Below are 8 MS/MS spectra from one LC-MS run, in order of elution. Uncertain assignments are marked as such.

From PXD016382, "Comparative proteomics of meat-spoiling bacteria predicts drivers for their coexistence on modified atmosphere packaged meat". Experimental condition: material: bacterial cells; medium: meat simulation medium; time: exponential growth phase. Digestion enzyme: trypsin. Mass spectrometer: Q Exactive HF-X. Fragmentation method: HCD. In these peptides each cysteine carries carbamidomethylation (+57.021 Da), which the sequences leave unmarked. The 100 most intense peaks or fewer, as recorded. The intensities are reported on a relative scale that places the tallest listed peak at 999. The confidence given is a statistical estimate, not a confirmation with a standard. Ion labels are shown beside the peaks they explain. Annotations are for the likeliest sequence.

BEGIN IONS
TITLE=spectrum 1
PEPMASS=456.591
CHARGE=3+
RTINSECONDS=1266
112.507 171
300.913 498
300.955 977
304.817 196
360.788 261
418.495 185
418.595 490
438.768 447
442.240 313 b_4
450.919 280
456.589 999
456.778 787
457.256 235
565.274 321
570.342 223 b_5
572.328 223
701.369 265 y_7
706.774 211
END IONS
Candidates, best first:
- RAVDKPESAAPAR: 90%
From protein: RNA-binding protein S1 (CKN69_09270, A0A2R8A3D4) | Organism: Carnobacterium divergens | Residues the ladder does not order: R1-D4, E7-R13

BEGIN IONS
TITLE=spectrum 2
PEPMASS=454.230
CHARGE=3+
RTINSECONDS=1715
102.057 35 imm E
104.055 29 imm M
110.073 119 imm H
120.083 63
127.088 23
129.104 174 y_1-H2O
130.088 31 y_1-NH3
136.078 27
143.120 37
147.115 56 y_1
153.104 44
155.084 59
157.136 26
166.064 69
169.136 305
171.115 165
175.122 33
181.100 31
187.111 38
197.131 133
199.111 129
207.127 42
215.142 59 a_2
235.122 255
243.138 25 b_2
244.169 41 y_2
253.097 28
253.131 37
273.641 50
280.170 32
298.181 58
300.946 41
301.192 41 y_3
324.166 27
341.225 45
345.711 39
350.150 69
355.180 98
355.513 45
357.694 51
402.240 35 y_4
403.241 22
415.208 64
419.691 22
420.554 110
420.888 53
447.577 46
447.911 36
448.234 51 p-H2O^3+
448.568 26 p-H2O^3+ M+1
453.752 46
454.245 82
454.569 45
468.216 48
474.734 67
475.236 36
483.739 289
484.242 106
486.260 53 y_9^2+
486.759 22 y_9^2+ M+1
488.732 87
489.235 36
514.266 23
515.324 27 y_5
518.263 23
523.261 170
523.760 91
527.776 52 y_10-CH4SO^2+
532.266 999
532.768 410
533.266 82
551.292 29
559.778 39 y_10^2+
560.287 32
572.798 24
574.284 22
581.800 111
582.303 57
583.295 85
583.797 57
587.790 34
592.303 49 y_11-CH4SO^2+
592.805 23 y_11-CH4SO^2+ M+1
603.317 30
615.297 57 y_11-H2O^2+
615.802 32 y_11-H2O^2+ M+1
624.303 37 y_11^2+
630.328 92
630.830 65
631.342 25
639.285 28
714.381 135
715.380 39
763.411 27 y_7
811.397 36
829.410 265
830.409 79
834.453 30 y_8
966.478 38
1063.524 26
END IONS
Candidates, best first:
- LEM(ox)HATM(ox)LTGPK: 80%
- LEM(ox)HATM(ox)ITGPK: 10%
The sequence fits with Ile and with Leu.

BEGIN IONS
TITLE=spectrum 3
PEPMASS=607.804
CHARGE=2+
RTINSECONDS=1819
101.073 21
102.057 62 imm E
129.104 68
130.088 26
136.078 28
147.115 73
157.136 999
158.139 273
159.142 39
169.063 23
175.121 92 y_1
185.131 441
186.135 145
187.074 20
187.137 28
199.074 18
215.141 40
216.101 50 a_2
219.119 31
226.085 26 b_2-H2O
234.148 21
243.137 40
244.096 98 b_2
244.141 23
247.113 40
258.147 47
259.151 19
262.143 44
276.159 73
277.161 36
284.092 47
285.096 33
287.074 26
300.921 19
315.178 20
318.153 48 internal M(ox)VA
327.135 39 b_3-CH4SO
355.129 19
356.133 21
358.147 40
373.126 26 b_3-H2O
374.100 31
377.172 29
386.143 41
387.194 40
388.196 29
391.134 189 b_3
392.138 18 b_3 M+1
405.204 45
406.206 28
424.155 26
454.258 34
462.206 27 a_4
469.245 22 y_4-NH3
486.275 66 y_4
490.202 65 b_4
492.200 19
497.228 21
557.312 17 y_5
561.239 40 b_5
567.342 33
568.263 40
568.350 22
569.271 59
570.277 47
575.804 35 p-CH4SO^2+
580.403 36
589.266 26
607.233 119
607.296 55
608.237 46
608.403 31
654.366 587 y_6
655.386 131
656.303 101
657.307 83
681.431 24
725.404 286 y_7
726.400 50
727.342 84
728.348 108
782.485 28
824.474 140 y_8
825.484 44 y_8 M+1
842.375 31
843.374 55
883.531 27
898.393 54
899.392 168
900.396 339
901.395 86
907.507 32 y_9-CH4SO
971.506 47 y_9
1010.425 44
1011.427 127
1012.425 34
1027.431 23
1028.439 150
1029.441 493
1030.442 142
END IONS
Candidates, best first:
- NEM(ox)VAPAPVDR: 99%
From protein: Glutamine synthetase (glnA, A0AAW8RGU0) | Organism: Carnobacterium divergens | Residues the ladder does not order: N1-E2, P8-D10

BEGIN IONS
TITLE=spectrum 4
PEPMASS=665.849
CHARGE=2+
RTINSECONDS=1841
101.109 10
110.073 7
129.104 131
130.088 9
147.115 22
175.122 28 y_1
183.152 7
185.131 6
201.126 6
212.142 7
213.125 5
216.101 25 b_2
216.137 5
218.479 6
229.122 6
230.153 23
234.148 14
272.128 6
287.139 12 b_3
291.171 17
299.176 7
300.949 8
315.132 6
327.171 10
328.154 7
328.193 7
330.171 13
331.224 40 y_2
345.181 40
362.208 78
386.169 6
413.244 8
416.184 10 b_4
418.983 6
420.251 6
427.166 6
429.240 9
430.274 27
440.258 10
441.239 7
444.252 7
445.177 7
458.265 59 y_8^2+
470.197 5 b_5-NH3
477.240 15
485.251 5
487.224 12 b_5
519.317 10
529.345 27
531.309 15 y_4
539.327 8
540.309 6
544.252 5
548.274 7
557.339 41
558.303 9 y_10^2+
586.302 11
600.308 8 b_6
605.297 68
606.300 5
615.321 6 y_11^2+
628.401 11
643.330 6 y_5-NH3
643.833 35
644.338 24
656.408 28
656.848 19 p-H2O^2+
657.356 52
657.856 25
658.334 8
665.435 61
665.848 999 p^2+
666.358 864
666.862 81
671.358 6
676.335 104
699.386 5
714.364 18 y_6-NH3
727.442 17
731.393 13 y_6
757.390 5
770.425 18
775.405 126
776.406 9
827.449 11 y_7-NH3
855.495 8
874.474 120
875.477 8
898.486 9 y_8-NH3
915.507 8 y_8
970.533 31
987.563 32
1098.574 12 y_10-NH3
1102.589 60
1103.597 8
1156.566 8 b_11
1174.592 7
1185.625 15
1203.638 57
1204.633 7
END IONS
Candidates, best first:
- TNAEAIAEAERR: 90%
From protein: Cof-type HAD-IIB family hydrolase (CKN69_07005, A0A2R8A337) | Organism: Carnobacterium divergens | Residues the ladder does not order: A7-E8, A9-E10
Further peaks fit a co-eluting peptide: KTDIVVAGADAGSK (2+), giving 147.12 y_1, 230.15 b_2, 234.15 y_2, 291.17 y_3, 345.18 b_3, 362.21 y_4, 477.24 y_5, 548.27 y_6, 557.34 b_5, 605.30 y_7, 656.41 b_6, 676.34 y_8, 727.44 b_7, 775.41 y_9, 874.47 y_10, 970.53 b_10, 987.56 y_11, 1102.59 y_12, 1185.63 b_13, 1203.64 y_13

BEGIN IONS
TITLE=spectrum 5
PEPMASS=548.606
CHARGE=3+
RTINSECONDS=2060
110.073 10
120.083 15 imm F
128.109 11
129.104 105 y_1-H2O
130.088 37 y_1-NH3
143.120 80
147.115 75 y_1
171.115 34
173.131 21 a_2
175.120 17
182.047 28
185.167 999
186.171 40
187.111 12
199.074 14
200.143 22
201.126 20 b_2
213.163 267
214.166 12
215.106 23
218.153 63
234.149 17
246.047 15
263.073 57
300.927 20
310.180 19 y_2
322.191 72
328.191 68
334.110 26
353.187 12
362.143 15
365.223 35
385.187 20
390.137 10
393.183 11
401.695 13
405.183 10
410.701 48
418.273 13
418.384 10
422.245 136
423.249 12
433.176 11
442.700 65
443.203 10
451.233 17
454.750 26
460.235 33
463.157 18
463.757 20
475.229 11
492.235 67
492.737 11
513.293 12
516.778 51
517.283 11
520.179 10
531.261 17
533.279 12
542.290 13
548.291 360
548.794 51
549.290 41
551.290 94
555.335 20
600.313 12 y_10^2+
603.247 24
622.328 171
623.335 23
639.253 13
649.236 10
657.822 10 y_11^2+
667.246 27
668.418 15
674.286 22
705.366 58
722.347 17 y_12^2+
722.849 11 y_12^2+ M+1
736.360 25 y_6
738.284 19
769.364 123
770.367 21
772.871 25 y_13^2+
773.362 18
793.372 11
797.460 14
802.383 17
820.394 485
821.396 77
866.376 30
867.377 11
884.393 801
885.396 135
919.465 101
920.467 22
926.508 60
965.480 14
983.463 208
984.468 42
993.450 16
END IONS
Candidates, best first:
- VTEDSFTKPEAEYK: 90%
From protein: Lipase (CKN69_10280, A0A7Z8G3K0) | Organism: Carnobacterium divergens | Residues the ladder does not order: S5-K8, P9-E12
Further peaks fit a co-eluting peptide: IVDM(ox)AEGFAK (2+), giving 213.16 b_2, 218.15 y_2, 328.19 b_3, 365.22 y_3, 422.25 y_4, 475.23 b_4, 551.29 y_5, 622.33 y_6, 769.36 y_7, 884.39 y_8, 983.46 y_9

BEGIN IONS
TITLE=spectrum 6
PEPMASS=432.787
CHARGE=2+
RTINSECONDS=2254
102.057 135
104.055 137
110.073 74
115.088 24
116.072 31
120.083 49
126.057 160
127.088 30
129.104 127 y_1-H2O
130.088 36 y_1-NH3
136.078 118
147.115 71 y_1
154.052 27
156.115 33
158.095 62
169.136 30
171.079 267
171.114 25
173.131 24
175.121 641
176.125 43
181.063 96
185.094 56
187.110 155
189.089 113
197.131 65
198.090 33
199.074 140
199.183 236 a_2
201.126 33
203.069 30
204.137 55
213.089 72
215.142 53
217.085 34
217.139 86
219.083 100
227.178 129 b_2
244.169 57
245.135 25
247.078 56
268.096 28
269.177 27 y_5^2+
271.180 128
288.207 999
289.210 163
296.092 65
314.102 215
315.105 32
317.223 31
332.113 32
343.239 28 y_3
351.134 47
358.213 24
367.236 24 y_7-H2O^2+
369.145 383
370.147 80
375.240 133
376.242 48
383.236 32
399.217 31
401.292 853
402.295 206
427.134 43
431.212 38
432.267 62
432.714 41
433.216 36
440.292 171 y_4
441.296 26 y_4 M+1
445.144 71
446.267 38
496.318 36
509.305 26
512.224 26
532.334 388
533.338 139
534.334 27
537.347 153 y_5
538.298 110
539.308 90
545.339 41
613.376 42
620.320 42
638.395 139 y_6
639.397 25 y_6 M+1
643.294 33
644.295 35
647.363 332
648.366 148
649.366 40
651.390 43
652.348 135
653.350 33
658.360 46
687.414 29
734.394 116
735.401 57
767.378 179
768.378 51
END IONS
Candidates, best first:
- ILTPPPVK: 90%
From protein: Methionyl-tRNA formyltransferase (fmt, A0AAW8R7H3) | Organism: Carnobacterium divergens | Residues the ladder does not order: P6-V7
Further peaks fit a co-eluting peptide: ESDMILR (2+), giving 175.12 y_1, 217.09 b_2, 288.21 y_2, 332.11 b_3, 401.29 y_3, 532.33 y_4, 647.36 y_5, 734.39 y_6

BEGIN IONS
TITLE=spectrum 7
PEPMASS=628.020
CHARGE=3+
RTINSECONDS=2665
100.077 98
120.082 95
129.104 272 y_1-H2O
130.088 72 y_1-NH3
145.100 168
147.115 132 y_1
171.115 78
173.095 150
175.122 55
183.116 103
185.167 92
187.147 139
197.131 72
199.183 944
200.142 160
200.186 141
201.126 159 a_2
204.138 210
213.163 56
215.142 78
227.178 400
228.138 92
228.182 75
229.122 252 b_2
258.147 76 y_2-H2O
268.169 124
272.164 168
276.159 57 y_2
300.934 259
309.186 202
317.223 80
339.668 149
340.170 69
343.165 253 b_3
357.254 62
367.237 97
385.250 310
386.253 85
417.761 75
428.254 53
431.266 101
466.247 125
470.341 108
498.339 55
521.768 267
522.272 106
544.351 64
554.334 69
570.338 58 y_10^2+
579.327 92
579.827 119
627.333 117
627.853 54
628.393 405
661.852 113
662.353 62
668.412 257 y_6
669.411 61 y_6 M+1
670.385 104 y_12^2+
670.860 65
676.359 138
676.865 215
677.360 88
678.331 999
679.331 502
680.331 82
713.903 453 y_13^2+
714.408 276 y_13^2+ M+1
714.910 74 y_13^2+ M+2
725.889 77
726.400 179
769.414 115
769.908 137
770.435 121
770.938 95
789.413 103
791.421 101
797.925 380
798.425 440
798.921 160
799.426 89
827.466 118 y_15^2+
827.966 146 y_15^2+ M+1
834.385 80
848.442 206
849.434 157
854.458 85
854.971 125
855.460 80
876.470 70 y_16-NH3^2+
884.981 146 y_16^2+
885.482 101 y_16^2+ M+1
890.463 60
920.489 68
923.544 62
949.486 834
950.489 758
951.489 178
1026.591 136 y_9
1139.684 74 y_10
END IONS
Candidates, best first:
- LDNISAELTEKPPVVEK: 99%
Residues the ladder does not order: A6-E7, T9-K11, P12-V15

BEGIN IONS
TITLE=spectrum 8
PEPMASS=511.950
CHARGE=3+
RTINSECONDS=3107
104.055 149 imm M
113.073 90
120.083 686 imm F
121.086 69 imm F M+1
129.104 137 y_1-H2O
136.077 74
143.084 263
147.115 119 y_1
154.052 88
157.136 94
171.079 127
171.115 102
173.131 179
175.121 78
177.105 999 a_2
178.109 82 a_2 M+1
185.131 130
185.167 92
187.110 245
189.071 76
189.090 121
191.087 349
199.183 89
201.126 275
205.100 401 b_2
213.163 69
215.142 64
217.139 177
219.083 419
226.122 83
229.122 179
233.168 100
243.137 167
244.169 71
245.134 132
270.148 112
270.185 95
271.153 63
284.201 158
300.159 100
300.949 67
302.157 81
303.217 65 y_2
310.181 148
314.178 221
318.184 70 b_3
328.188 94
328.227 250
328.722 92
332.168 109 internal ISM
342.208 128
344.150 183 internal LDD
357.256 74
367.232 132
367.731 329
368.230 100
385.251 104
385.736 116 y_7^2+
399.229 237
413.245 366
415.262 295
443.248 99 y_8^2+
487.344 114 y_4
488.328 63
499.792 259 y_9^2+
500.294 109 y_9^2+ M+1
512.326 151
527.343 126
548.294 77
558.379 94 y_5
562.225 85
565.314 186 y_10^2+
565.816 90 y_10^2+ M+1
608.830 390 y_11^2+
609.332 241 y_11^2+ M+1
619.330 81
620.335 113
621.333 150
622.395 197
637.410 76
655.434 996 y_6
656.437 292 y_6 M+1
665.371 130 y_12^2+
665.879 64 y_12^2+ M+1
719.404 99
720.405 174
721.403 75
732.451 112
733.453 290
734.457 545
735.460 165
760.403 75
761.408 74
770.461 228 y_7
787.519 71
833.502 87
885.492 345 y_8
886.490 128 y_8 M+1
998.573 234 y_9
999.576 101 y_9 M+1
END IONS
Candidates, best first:
- GFISMLDDPAAIRK: 99%
From protein: Tryptophan--tRNA ligase (trpS, A0A7Z8CYC0) | Organism: Carnobacterium divergens | Residues the ladder does not order: G1-F2, A11-I12